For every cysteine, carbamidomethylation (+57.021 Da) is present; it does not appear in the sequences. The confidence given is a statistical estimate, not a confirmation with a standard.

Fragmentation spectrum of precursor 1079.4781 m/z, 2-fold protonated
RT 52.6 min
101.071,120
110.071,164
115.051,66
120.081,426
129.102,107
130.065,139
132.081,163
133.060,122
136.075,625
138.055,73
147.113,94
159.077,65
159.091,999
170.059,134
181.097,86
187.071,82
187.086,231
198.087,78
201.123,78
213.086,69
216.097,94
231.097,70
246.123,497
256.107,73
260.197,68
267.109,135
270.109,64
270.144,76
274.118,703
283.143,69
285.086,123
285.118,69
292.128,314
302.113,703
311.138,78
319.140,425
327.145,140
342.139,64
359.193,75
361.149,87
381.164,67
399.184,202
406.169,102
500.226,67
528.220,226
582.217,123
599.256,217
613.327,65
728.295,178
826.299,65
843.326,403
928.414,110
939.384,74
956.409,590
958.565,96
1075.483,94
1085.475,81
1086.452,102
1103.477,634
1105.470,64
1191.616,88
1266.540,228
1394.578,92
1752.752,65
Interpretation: FNHEAEDLFYQSSLASWN
Estimated confidence: 99%
Modifications: none
Mass error: -1.1 ppm
Matched intensity: 77%
Bonds covered: 10 of 17
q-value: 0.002
Termini: one end was not made by the enzyme
Identified fragments: [(101.071, "immonium Q"), (110.071, "immonium H"), (115.051, "y1-H2O"), (120.081, "immonium F"), (133.060, "y1"), (136.075, "immonium Y"), (159.077, "AS internal"), (159.091, "immonium W"), (198.087, "QS-H2O internal"), (201.123, "SL internal"), (216.097, "QS internal"), (246.123, "SW-CO internal"), (256.107, "SW-H2O internal"), (267.109, "HE internal"), (274.118, "SW internal"), (283.143, "FY-CO internal"), (292.128, "YQ internal"), (302.113, "y2-NH3"), (311.138, "FY internal"), (319.140, "y2"), (359.193, "SSLA internal"), (381.164, "b3-H2O"), (406.169, "y3"), (500.226, "a4"), (528.220, "b4"), (599.256, "b5"), (728.295, "b6"), (826.299, "b7-NH3"), (843.326, "b7"), (928.414, "a8"), (939.384, "b8-NH3"), (956.409, "b8"), (1075.483, "a9"), (1085.475, "b9-H2O"), (1086.452, "b9-NH3"), (1103.477, "b9"), (1266.540, "b10")]

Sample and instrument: Sample organism: Homo sapiens. Sample conditions: strain: HEK293T; material: cell lysate; genotype: Flag-ACE2 overexpression; treatment: bait: Flag-ACE2; extract: anti-FLAG M2 immunoprecipitation, whole gel lane. Protease for the digest: trypsin. Fragmentation by HCD; spectra measured on Q Exactive HF.